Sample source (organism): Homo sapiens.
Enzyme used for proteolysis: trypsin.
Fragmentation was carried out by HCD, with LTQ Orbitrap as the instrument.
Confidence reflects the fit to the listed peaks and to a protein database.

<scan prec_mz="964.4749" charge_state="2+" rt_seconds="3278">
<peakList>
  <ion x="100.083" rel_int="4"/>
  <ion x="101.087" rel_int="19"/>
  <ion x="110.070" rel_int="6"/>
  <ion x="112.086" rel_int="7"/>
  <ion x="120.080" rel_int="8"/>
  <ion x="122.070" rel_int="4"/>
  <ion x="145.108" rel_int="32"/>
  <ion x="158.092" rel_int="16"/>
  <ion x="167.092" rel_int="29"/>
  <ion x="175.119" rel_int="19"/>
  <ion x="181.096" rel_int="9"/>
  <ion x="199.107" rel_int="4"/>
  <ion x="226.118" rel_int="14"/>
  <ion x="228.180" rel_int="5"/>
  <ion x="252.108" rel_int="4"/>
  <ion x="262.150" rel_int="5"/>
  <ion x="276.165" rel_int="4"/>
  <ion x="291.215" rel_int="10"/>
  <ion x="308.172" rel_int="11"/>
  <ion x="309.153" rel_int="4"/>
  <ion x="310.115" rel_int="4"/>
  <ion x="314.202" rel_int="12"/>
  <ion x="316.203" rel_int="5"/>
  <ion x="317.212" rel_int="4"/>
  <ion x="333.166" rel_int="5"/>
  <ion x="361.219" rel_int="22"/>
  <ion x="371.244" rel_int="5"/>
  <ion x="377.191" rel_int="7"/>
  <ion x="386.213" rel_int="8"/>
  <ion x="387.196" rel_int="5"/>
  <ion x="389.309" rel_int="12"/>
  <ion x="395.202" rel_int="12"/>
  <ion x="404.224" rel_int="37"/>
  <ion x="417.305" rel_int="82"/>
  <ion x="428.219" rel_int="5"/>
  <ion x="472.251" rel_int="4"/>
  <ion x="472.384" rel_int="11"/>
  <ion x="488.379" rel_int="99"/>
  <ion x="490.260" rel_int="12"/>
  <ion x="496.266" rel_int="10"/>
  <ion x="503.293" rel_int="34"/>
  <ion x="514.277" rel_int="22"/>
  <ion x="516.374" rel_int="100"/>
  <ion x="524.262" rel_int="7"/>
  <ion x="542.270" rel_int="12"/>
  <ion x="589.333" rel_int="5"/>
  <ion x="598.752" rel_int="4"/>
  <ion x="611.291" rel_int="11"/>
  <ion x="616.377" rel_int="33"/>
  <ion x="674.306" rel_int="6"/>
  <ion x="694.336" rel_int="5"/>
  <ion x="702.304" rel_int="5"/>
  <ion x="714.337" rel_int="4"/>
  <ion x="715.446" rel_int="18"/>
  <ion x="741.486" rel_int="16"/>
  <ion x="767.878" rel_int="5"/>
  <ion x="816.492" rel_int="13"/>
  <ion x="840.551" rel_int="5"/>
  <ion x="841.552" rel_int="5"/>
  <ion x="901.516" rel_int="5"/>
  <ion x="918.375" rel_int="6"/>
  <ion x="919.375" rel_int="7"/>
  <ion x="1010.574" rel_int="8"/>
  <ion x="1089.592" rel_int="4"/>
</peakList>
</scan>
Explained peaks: 175.119 (y1 +R), 276.165 (y2 +T), 404.224 (y3 +Q), 503.293 (y4 +V), 616.377 (y5 +L), 715.446 (y6 +V), 816.492 (y7 +T), 1010.574 (y8 +H(cam)), 308.172 (b1 +(itraq4)-Y), 395.202 (b2 +S), 542.270 (b3 +F), 702.304 (b4 +C(cam)), 918.375 (b6 +TD), 158.092 (y1-NH3), 386.213 (y3-H2O), 387.196 (y3-NH3), 377.191 (b2-H2O), 524.262 (b3-H2O), 514.277 (a3), 674.306 (a4), 110.070 (H immonium), 112.086 (R-NH3 immonium), 120.080 (F immonium), 145.108 (whole tag), 919.375 (b6 isotope)
Proposed peptide: (itraq4)-YSFC(cam)TDH(cam)TVLVQTR, probability 90%
Precursor error: -1.4 ppm | Bond coverage: 12 of 13 | From protein: Fibronectin (FN1, P02751) | Protein positions: 398-411 | Protein's organism: Homo sapiens | Residues whose order the peaks leave open: T5-D6